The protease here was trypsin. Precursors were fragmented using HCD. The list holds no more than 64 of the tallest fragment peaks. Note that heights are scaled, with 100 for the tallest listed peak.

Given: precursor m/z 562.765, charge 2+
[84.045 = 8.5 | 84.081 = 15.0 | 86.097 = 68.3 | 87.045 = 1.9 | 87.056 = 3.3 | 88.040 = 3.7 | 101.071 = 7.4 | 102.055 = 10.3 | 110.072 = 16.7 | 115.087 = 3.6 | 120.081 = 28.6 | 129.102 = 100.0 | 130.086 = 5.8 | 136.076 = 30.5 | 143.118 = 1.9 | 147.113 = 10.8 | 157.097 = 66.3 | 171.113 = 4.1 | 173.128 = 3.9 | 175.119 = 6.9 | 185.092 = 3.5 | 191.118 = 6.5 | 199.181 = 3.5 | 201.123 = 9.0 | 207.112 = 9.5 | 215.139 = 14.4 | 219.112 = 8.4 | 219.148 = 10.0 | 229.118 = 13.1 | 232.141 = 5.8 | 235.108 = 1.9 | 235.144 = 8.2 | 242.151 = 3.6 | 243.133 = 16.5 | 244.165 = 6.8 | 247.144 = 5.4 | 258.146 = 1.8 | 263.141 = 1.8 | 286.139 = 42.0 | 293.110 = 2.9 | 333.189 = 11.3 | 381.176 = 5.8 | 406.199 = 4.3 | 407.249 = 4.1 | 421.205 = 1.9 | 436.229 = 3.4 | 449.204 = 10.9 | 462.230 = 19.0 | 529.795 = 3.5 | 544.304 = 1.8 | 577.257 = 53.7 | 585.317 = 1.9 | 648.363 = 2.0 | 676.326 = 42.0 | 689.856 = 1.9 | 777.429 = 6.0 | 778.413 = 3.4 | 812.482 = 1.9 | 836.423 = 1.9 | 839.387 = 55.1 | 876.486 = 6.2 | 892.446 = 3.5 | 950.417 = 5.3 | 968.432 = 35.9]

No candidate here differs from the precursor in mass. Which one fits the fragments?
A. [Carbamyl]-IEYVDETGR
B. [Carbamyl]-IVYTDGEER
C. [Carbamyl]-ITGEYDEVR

A, sequence [Carbamyl]-IEYVDETGR.

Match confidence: 99%
Assigned peaks:
84.045,imm(E-H2O)
86.097,imm(L/I)
88.040,imm(D)
102.055,imm(E)
129.102,a1
136.076,imm(Y)
157.097,b1
175.119,y1
232.141,y2
235.144,internal YV-CO
258.146,a2
263.141,internal YV
286.139,b2
293.110,internal EY
333.189,y3
421.205,a3
449.204,b3
462.230,y4
577.257,y5
676.326,y6
839.387,y7
950.417,b8
968.432,y8